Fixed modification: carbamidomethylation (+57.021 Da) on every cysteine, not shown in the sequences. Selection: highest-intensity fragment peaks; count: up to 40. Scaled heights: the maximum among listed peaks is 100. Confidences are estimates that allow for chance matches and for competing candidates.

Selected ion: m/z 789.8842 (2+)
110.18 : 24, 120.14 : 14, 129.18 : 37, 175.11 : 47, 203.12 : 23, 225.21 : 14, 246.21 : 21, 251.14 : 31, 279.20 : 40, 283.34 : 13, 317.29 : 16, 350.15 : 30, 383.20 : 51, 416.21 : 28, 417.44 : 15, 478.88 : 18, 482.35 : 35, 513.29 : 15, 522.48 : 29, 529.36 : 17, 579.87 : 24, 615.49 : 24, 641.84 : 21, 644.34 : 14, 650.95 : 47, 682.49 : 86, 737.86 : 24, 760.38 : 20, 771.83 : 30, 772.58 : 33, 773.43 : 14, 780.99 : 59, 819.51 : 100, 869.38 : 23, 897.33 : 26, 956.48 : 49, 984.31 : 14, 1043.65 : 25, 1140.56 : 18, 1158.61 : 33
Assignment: FMAADSHHSIVHAR (confidence 0.99)
Mods: none; Calculated mass: 1577.7521 Da; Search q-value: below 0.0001; Observed mass: 1577.754 Da; Order not shown by the fragments: F1-M2
Assigned peaks: y7 = 819.51, y6 = 682.49, prec-H2O(2+) = 780.99, y3 = 383.20, y8 = 956.48, y12(2+) = 650.95, y1 = 175.11, b2 = 279.20, y4 = 482.35, y10 = 1158.61, a2 = 251.14, b3 = 350.15, y9(2+) = 522.48, b8 = 897.33, y9 = 1043.65, y11(2+) = 615.49, H immonium = 110.18, y10(2+) = 579.87, a8 = 869.38, y2 = 246.21, y12-H2O(2+) = 641.84, b7 = 760.38, y10-H2O = 1140.56, y8(2+) = 478.88, y9-H2O(2+) = 513.29, b9 = 984.31

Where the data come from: Experimental condition: organism: Salmonella enterica serovar Typhimurium; material: cells; medium: M9CA medium with glucose. The proteins had been digested by trypsin. Acquisition instrument: Orbitrap Fusion Lumos. The fragment scans are low resolution (about ±0.5 m/z).